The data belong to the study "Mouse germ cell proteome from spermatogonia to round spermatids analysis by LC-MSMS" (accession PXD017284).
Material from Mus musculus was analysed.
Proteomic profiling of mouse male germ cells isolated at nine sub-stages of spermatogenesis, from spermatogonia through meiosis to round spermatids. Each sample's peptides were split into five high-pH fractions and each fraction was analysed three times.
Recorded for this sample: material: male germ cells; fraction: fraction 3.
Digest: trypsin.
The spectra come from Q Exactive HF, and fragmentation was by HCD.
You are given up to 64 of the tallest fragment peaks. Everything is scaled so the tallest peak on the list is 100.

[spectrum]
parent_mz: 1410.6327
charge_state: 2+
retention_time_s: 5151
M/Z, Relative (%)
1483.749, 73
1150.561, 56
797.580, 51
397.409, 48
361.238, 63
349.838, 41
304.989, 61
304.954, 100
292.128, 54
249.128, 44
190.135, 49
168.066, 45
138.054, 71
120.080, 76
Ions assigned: 120.080 imm(F), 292.128 b3, 361.238 y3, 1150.561 y11, 1483.749 y14
ID: GYAFSEDGEYFAYGLSASGSDWVTIK - 0.60